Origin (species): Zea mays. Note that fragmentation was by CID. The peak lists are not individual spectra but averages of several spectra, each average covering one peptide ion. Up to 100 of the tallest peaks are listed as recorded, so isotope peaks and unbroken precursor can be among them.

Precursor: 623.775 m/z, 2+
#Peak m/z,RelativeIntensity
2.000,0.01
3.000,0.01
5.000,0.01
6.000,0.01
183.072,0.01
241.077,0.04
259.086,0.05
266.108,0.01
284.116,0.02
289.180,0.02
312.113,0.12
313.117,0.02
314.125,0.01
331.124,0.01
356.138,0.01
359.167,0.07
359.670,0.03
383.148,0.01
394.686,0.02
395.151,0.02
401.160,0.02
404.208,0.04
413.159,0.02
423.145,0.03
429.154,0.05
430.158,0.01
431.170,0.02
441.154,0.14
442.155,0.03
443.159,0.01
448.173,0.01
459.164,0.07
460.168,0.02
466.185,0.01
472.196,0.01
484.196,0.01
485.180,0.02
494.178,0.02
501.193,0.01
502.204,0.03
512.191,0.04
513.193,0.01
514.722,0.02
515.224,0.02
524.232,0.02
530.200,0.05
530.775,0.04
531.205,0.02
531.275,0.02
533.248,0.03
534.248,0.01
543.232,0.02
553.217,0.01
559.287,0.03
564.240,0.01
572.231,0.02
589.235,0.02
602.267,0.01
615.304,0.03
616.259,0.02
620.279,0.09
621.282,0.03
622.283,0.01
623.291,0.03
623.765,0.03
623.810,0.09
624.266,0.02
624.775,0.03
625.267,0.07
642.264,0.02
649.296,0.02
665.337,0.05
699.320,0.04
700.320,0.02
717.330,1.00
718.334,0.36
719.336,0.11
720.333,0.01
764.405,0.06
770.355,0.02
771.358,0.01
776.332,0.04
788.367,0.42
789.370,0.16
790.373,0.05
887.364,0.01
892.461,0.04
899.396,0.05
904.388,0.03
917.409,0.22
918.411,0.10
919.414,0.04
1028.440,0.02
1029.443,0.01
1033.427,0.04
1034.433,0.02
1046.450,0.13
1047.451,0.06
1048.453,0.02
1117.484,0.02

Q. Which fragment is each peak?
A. 183.072 (b2-H2O) | 241.077 (internal-EE-H2O) | 259.086 (internal-EE) | 289.180 (y3) | 312.113 (b3-H2O) | 313.117 (b3-H2O isotope) | 314.125 (internal-PSE) | 359.167 (y7(2+)) | 359.670 (y7(2+) isotope) | 394.686 (y8(2+)) | 401.160 (internal-AEEA) | 404.208 (y4) | 429.154 (internal-PSED) | 430.158 (internal-PSED isotope) | 431.170 (a4) | 441.154 (b4-H2O) | 442.155 (b4-H2O isotope) | 443.159 (b4-H2O 2nd isotope) | 459.164 (b4) | 460.168 (b4 isotope) | 502.204 (a5) | 512.191 (b5-H2O) | 513.193 (b5-H2O isotope) | 514.722 (y10-H2O(2+)) | 515.224 (y10-H2O(2+) isotope) | 530.200 (b5) | 531.205 (b5 isotope) | 533.248 (y5) | 534.248 (y5 isotope) | 602.267 (y6-H2O) | 620.279 (y6) | 621.282 (y6 isotope) | 622.283 (y6 2nd isotope) | 623.765 (parent(2+)) | 624.266 (parent(2+) isotope) | 624.775 (parent(2+) 2nd isotope) | 699.320 (y7-H2O) | 700.320 (y7-H2O isotope) | 717.330 (y7) | 718.334 (y7 isotope) | 719.336 (y7 2nd isotope) | 720.333 (y7 3rd isotope) | 770.355 (y8-H2O) | 771.358 (y8-H2O isotope) | 788.367 (y8) | 789.370 (y8 isotope) | 790.373 (y8 2nd isotope) | 899.396 (y9-H2O) | 917.409 (y9) | 918.411 (y9 isotope) | 919.414 (y9 2nd isotope) | 1028.440 (y10-H2O) | 1029.443 (y10-H2O isotope) | 1046.450 (y10) | 1047.451 (y10 isotope) | 1048.453 (y10 2nd isotope) | 1117.484 (y11)

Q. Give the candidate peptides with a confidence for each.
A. EAEEAPSEDAAK [very high]

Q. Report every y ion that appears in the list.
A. y3, y4, y5, y6, y7, y8, y9, y10 and y11.

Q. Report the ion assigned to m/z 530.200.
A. Ion b5 is the peak at m/z 530.200: the first 5 residues (EAEEA), charge 1+.